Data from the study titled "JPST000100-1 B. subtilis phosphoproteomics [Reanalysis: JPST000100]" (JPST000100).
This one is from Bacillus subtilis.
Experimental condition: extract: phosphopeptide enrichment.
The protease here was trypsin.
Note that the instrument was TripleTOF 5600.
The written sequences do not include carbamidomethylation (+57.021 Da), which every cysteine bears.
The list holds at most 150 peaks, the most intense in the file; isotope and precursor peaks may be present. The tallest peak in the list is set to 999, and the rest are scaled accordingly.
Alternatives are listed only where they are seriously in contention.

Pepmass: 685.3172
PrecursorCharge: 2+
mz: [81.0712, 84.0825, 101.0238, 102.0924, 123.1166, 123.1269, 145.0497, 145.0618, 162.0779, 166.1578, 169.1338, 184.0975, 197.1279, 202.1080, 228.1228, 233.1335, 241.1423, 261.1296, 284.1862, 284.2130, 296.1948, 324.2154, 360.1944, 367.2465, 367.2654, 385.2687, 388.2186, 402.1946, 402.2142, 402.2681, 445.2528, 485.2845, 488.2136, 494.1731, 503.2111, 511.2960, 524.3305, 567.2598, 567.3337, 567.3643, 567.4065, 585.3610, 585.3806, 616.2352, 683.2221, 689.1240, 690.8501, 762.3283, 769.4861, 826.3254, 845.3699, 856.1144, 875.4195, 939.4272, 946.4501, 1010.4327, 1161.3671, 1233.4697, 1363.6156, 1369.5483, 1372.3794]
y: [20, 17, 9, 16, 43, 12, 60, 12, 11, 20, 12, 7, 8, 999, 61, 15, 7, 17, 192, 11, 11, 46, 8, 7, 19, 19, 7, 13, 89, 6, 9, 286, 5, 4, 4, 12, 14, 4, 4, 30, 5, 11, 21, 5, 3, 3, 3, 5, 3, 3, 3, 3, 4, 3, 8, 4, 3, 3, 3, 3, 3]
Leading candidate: M[Oxidation]LVAIDGSDM[Oxidation]SAK 60%
Labelled peaks: {"197.1279": "b2-CH4SO+", "233.1335": "a2+", "261.1296": "b2+", "296.1948": "b3-CH4SO+", "360.1944": "b3+", "388.2186": "y4-CH4SO+", "762.3283": "y8-CH4SO+", "826.3254": "y8+", "939.4272": "y9+", "946.4501": "y10-CH4SO+", "1010.4327": "y10+"}